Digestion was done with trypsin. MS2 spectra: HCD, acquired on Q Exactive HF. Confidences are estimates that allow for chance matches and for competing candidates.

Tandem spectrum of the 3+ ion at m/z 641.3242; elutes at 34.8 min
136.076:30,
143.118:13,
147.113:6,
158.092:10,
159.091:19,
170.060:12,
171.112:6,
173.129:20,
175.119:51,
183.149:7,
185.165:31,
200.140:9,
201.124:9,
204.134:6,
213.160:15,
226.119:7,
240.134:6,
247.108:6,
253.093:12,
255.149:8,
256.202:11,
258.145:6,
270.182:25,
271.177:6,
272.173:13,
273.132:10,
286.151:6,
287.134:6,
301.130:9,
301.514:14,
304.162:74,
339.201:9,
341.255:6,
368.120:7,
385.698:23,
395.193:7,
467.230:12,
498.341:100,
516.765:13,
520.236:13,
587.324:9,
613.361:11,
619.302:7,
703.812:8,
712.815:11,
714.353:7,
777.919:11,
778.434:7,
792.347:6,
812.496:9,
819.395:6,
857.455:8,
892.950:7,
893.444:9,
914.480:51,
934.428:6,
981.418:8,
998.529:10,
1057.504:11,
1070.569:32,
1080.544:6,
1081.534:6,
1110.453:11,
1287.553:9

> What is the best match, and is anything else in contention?
HDDERAAWEAKDPILR (99%)

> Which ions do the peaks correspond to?
y1-NH3 = 158.092, Imm-W = 159.091, y1 = 175.119, b2 = 253.093, y2-NH3 = 271.177, b3 = 368.120, y4 = 498.341, y5 = 613.361, b12-H2O++ = 703.812, b12++ = 712.815, y13++ = 777.919, y7 = 812.496, y15++ = 892.950, y15++ M+1 = 893.444, b8 = 981.418, b9 = 1110.453
Likely co-fragmented peptide: VIGVGGGGVNAINR [z=2] - b2 = 213.160, b3 = 270.182, y5 = 587.324, y9 = 857.455, y10 = 914.480, y12 = 1070.569